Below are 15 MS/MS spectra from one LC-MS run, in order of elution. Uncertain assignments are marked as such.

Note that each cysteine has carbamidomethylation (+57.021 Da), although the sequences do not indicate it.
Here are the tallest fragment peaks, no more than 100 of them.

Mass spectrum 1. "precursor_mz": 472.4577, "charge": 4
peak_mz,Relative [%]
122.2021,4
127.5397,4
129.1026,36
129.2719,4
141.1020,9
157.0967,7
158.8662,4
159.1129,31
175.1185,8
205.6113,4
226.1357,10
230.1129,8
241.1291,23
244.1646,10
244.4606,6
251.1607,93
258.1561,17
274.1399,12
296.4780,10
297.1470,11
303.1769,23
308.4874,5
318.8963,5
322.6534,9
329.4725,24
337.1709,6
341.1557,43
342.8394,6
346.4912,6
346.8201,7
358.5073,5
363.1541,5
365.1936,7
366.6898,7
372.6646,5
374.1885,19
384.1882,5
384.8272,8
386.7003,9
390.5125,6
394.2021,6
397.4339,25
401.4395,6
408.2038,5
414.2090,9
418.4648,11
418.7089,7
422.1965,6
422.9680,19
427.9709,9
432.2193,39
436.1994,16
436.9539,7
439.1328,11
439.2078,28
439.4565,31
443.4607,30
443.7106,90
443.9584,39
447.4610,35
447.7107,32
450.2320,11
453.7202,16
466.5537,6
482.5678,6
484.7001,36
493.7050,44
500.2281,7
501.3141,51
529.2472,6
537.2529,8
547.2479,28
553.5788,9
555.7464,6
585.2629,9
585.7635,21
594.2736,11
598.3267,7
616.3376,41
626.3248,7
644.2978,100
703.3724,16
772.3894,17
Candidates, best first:
#1 SVSHGS(ph)NHTQKPDEQR, probability 40%
#2 SVS(ph)HGSNHTQKPDEQR, probability 20%
#3 S(ph)VSHGSNHTQKPDEQR, probability 15%
#4 SVSHGSNHT(ph)QKPDEQR, probability 10%
Localization is not certain.
Species: Homo sapiens
Ions assigned (first sequence):
159.11  a2
175.12  y1
274.14  b3
303.18  y2
322.65  y5++
386.70  y6++
414.21  y3-H2O
432.22  y3
547.25  y4
644.30  y5
772.39  y6

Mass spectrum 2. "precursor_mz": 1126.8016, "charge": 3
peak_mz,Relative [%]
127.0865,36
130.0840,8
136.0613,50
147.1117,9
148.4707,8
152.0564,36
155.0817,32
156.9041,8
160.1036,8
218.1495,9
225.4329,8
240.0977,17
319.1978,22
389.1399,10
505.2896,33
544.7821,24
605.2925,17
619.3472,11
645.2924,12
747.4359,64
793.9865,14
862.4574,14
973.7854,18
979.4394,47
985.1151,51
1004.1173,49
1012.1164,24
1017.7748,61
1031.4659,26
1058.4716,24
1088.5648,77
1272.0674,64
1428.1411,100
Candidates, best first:
#1 ATGPPSQNSNIGTGRGS(ph)EGDCS(ph)PEDKNSVTAK, probability 20%
#2 ATGPPS(ph)QNSNIGTGRGSEGDCS(ph)PEDKNSVTAK, probability 15%
#3 ATGPPSQNS(ph)NIGTGRGSEGDCS(ph)PEDKNSVTAK, probability 15%
#4 AT(ph)GPPSQNSNIGTGRGSEGDCS(ph)PEDKNSVTAK, probability 15%
#5 something unlisted, probability 35%
Localization is not certain.
Ions assigned (first sequence):
130.08  y1-NH3
147.11  y1
155.08  b2-H2O
160.10  y3++
218.15  y2
319.20  y3
505.29  y5
544.78  y10++
619.35  y6
747.44  y7
862.46  y8
1088.56  y10

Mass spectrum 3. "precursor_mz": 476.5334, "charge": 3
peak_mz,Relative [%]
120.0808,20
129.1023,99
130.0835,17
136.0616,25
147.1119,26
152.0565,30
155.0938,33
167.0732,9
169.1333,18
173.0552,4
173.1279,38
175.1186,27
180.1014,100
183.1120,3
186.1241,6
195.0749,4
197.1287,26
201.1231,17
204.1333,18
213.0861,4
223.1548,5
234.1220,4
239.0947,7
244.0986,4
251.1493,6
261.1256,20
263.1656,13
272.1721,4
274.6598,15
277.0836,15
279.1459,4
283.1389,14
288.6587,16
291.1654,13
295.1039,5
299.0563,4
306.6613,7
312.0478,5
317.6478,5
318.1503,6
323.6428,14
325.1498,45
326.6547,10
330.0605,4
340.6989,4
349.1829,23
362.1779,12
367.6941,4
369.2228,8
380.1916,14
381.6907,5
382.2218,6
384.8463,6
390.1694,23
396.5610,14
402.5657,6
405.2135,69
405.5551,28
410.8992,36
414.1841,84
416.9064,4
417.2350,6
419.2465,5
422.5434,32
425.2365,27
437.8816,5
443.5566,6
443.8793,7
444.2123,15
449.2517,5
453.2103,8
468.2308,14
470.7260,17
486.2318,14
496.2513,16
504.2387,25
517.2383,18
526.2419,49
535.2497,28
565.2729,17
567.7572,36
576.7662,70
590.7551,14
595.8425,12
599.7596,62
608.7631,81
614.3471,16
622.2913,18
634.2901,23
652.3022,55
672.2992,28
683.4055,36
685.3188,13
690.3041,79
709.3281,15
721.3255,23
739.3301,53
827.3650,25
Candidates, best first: unknown

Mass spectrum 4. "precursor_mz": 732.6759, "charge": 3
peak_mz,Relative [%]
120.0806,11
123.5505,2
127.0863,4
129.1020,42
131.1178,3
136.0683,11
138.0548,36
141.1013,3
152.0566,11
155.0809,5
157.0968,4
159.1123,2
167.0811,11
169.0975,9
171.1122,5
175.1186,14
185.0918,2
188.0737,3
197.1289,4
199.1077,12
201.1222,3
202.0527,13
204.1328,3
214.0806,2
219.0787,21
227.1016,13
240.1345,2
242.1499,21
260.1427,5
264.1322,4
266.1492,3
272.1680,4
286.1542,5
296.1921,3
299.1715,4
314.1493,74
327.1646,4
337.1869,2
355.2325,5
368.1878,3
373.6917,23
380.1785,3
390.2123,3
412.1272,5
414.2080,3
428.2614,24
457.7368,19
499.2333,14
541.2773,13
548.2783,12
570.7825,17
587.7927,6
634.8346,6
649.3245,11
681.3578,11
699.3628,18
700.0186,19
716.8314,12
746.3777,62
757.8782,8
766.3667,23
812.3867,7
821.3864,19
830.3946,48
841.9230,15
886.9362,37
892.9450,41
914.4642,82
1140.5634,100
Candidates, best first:
#1 S(ph)PFGGLGTMKPEPAPTSAGASR, probability 99%
Mods: phosphorylation on S1; Intensity explained: 59%; Species: Homo sapiens
Ions assigned:
120.08  immonium F
141.10  int. PA-CO
167.08  b2-H3PO4
169.10  int. PA
171.11  int. GL
175.12  y1
199.11  int. PT
227.10  int. PE
260.14  int. MK
266.15  int. PAP
314.15  b3-H3PO4
373.69  y8++
390.21  y4
412.13  b3
457.74  y10++
541.28  b6-H3PO4
548.28  y6
570.78  y12++
634.83  y13++
649.32  y7
700.02  p-H3PO4+++
746.38  y8
830.39  b9-H3PO4
892.95  y19++
914.46  y10
1140.56  y12

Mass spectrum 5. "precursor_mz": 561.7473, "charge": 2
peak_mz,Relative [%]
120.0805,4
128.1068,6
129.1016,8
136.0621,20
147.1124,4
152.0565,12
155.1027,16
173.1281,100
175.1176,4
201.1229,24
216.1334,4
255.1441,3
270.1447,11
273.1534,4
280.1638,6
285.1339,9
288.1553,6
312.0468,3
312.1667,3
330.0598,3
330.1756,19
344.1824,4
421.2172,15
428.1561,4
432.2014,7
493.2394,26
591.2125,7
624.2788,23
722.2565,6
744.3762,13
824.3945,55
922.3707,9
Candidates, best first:
#1 SISLMYGGS(ph)K, probability 99%
Mods: phosphorylation on S9; Intensity explained: 71%; Species: Homo sapiens
Ions assigned:
129.10  y1-H2O
147.11  y1
173.13  a2
201.12  b2
216.13  y2-H3PO4
270.14  b3-H2O
273.15  y3-H3PO4
288.16  b3
330.18  y4-H3PO4
428.16  y4
493.24  y5-H3PO4
591.21  y5
624.28  y6-H3PO4
722.26  y6
824.39  y8-H3PO4
922.37  y8

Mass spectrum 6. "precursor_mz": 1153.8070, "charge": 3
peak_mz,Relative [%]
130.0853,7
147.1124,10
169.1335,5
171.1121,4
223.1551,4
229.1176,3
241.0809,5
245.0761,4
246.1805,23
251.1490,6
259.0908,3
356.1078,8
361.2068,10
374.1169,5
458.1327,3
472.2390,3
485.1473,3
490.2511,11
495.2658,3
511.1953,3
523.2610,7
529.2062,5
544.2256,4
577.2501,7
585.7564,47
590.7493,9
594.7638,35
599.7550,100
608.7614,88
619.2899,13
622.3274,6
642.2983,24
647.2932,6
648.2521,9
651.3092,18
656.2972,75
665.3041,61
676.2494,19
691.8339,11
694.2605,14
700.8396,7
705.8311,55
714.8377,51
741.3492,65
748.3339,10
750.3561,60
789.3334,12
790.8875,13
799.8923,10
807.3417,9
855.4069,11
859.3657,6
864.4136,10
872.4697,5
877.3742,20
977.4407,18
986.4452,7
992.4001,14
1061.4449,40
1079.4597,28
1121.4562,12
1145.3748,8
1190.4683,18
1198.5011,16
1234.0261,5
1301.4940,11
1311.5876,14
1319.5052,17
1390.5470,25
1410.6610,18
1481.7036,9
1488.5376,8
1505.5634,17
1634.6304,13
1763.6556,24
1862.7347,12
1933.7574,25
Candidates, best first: unassigned

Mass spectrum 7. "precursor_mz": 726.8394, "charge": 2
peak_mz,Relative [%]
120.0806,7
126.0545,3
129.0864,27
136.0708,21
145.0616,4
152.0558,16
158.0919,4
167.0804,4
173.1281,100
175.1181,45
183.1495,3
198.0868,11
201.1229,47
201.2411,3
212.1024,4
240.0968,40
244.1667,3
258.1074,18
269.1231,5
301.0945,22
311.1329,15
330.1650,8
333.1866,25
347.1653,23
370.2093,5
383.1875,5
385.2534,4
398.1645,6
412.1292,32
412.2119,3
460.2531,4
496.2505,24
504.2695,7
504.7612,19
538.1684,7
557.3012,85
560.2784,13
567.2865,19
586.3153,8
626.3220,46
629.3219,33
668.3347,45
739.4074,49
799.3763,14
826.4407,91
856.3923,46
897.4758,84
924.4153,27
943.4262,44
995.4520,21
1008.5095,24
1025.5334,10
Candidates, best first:
#1 SLEQASLS(ph)PLGDR, probability 99%
Mods: phosphorylation on S8; Intensity explained: 57%
Ions assigned:
158.09  y1-NH3
173.13  a2
175.12  y1
201.12  b2
240.10  int. EQ-H2O
258.11  int. EQ
330.17  b3
347.17  y3
370.21  y7-H3PO4++
460.25  y4
557.30  y5
626.32  y6-H3PO4
739.41  y7-H3PO4
826.44  y8-H3PO4
897.48  y9-H3PO4
924.42  y8
995.45  y9
1025.53  y10-H3PO4

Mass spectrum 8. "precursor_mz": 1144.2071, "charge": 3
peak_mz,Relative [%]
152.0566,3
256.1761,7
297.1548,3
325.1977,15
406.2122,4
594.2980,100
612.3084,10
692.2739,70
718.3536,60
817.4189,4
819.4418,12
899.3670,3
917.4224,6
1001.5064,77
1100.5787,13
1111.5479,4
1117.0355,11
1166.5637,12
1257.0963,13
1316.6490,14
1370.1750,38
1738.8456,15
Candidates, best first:
#1 RVS(ph)GPDPKPGSNCSPAQSVLSEVPSVPTNGMAK, probability 90%
Mods: phosphorylation on S3; Intensity explained: 91%; Species: Homo sapiens
Ions assigned:
256.18  b2
297.15  int. PAQ
325.20  b3-H3PO4
406.21  y4
594.30  b6-H3PO4
692.27  b6
718.35  y7
817.42  y8
819.44  b8-H3PO4
917.42  b8
1001.51  y10
1100.58  y11
1111.55  p-H3PO4+++
1117.04  b22-H3PO4++
1166.56  b23-H3PO4++
1316.65  y13
1370.18  y27++

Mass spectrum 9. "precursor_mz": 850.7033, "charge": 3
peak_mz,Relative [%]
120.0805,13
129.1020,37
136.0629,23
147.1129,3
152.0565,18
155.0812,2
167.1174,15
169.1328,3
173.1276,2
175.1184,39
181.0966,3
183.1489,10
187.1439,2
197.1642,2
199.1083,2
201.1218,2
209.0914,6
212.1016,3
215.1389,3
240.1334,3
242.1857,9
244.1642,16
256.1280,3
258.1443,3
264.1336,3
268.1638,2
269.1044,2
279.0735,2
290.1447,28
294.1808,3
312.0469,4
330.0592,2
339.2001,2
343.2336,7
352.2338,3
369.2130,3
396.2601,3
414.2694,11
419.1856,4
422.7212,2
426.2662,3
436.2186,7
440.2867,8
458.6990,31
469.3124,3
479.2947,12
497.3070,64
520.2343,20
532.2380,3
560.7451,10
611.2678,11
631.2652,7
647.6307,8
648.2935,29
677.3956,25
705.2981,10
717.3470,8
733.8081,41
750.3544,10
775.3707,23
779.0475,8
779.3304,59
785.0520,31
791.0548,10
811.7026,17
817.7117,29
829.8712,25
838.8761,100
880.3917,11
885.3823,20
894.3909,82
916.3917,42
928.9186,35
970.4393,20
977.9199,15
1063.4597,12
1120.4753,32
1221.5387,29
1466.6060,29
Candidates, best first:
#1 S(ph)YGTVSQIFGSSSPSPNGFIT(ph)TR, probability 25%
#2 S(ph)YGTVSQIFGSSSPSPNGFITT(ph)R, probability 20%
#3 something unlisted, probability 55%
Localization is not certain.
Ions assigned (first sequence):
120.08  immonium F
175.12  y1
717.35  y5
916.39  b8
1063.46  b9
1120.48  b10

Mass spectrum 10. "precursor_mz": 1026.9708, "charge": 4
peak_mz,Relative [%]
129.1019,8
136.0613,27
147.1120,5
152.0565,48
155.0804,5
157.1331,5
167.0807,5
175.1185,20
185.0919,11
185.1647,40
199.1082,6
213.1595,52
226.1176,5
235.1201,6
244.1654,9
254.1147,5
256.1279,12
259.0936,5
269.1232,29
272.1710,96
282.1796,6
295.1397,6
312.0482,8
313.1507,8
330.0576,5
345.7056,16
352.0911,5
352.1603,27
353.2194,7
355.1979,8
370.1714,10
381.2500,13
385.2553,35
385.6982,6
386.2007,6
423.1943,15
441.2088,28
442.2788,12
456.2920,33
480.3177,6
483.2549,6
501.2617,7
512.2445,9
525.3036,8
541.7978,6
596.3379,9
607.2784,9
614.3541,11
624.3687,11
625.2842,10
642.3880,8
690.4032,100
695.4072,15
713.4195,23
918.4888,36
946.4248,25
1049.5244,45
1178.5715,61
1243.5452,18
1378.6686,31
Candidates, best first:
#1 IVVGSSVAPGNTAPSPSS(ph)PTS(ph)PTSDATTSLEMNNPHAIPR, probability 20%
#2 IVVGSSVAPGNTAPSPSSPTS(ph)PTS(ph)DATTSLEMNNPHAIPR, probability 5%
#3 IVVGSSVAPGNTAPSPSS(ph)PTSPTS(ph)DATTSLEMNNPHAIPR, probability 5%
#4 IVVGSSVAPGNTAPS(ph)PSSPTS(ph)PTSDATTSLEMNNPHAIPR, probability 5%
#5 something unlisted, probability 65%
Localization is not certain.
Ions assigned (first sequence):
155.08  int. PG
167.08  int. PS-H2O
175.12  y1
185.09  int. PS
185.16  a2
199.11  int. PT
213.16  b2
226.12  int. APG
235.12  int. PH
256.13  int. APS
269.12  int. PGN
272.17  y2
282.18  int. AIP
345.71  y6++
352.09  int. PSS(ph)
355.20  int. SVAP
370.17  int. PGNT
385.26  y3
441.21  int. PGNTA
456.29  y4
525.30  b6-H2O
624.37  b7-H2O
690.40  y6
695.41  b8-H2O
713.42  b8
918.49  y8
1049.52  y9
1178.57  y10
1243.55  y23-H3PO4++

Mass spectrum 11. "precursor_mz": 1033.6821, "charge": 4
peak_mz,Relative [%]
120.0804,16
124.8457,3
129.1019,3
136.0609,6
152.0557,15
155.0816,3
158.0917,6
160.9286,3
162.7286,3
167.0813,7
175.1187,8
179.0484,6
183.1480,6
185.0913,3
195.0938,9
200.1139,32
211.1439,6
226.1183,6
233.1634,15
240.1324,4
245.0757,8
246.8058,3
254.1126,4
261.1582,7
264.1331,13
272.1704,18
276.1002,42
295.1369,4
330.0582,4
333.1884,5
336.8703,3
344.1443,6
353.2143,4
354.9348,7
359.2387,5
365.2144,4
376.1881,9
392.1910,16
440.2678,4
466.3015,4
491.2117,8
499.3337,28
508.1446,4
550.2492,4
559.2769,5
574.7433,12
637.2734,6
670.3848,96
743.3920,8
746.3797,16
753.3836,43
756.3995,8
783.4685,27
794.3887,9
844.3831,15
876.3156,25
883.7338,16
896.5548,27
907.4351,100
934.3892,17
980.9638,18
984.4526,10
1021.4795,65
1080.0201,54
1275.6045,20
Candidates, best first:
#1 IFDEVM(ox)GCFSDS(ph)PPQS(ph)PTFPEAGHTSLYDEDKVPR, probability 70%
#2 IFDEVM(ox)GCFS(ph)DSPPQS(ph)PTFPEAGHTSLYDEDKVPR, probability 15%
#3 something unlisted, probability 15%
Localization is not certain.
Species: Homo sapiens
Ions assigned (first sequence):
120.08  immonium F
158.09  y1-NH3
175.12  y1
233.16  a2
261.16  b2
272.17  y2
344.14  int. DEV
376.19  b3
491.21  int. FDEV
499.33  y4
559.28  y9-NH3++
743.39  y6
794.39  y14++
907.44  y16++
980.96  y17++
1021.48  y8
1080.02  y19++
1275.60  y23-H3PO4++

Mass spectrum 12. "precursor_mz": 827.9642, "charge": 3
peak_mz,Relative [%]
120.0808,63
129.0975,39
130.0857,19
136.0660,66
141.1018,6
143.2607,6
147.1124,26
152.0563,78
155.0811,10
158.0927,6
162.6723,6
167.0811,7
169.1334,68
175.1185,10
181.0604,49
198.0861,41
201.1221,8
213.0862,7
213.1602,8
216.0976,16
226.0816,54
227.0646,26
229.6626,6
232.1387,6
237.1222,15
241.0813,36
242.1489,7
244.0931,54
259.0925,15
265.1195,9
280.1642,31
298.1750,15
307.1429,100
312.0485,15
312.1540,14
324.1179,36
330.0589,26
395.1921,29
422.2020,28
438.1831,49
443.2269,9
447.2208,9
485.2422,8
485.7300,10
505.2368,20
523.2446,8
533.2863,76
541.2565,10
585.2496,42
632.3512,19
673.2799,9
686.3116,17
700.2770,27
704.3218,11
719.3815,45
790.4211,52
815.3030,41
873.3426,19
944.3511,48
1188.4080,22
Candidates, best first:
#1 QDPVTYIS(ph)ET(ph)DEEDDFMCK, probability 75%
#2 QDPVT(ph)YIS(ph)ETDEEDDFMCK, probability 15%
Localization is not certain.
Species: Homo sapiens
Ions assigned (first sequence):
120.08  immonium F
130.09  y1-NH3
147.11  y1
201.12  int. VT
213.09  int. DP
216.10  a2
226.08  b2-H2O
227.06  b2-NH3
237.12  int. TY-CO
241.08  int. EE-H2O
244.09  b2
259.09  int. EE
265.12  int. TY
280.16  int. PVT-H2O
298.18  int. PVT
307.14  y2
312.15  int. DPV
324.12  b3-NH3
422.20  b4-H2O
438.18  y3
523.24  b5-H2O
541.26  b5
585.25  y4
686.31  b6-H2O
700.28  y5
704.32  b6
815.30  y6
944.35  y7
1188.41  y9

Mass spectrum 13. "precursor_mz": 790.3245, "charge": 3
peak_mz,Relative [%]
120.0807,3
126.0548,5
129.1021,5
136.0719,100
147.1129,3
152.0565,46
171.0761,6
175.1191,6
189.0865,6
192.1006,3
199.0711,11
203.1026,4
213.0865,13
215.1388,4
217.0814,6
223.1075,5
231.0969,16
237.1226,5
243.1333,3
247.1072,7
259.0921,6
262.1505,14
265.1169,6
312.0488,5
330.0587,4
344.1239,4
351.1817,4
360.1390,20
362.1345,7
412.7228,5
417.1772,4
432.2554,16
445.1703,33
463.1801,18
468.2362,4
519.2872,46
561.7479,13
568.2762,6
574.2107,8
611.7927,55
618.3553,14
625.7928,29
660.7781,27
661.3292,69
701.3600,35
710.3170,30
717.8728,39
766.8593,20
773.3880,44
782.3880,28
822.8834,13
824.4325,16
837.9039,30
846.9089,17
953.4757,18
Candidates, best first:
#1 ESYTEEIVS(ph)EAES(ph)HVSGISR, probability 99%
Mods: phosphorylation on S9 and phosphorylation on S13; Intensity explained: 31%; Species: Homo sapiens
Ions assigned:
175.12  y1
189.09  a2
199.07  b2-H2O
217.08  b2
262.15  y2
360.14  int. TEE
362.13  b3-H2O
412.72  y8-H3PO4++
432.26  y4
463.18  b4-H2O
519.29  y5
561.75  y10++
618.36  y6
660.78  y12-H3PO4++
710.32  y13-H3PO4++
766.86  y14-H3PO4++
824.43  y8-H3PO4
953.48  y9-H3PO4

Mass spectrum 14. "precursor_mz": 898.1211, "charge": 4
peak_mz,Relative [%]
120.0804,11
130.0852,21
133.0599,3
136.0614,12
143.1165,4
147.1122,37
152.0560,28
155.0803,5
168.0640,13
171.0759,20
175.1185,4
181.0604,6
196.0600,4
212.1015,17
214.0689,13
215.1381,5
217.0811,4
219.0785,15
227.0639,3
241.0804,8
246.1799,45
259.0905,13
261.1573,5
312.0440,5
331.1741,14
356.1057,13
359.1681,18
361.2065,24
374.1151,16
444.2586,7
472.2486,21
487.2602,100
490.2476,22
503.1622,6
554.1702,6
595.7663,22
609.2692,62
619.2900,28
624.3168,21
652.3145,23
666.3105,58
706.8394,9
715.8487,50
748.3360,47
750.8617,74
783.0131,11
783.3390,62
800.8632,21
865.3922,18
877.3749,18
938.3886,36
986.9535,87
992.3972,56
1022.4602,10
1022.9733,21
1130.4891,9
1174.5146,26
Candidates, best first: not identified

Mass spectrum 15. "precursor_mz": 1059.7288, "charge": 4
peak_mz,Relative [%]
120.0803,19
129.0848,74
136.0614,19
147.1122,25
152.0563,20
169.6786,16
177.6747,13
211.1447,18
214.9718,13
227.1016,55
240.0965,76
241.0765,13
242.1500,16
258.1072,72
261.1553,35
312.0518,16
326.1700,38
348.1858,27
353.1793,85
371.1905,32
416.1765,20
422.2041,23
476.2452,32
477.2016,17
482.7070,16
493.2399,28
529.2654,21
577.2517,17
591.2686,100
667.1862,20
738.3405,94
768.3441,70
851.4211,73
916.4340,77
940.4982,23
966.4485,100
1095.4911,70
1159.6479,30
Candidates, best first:
#1 EQLSAQELMESGLQIQKS(ph)PEPEVLS(ph)TQEDLFDQSNK, probability 55%
#2 EQLSAQELMES(ph)GLQIQKSPEPEVLS(ph)TQEDLFDQSNK, probability 15%
#3 EQLSAQELMESGLQIQKS(ph)PEPEVLST(ph)QEDLFDQSNK, probability 5%
#4 EQLSAQELMES(ph)GLQIQKS(ph)PEPEVLSTQEDLFDQSNK, probability 5%
#5 something unlisted, probability 20%
Localization is not certain.
Species: Homo sapiens
Ions assigned (first sequence):
120.08  immonium F
147.11  y1
227.10  int. PE
240.10  b2-H2O
242.15  int. QL
258.11  b2
261.16  y2
326.17  int. PEV
348.19  y3
353.18  b3-H2O
371.19  b3
416.18  int. SAQE
476.25  y4
591.27  y5
738.34  y6
768.34  b7-H2O
851.42  y7
916.43  y16-H3PO4++
966.45  y8
1095.49  y9

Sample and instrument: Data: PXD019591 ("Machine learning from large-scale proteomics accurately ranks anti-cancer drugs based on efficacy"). Source organism: Homo sapiens. Recorded for this sample: material: cancer cell line. The sample was digested using trypsin. MS instrument: Q Exactive Plus.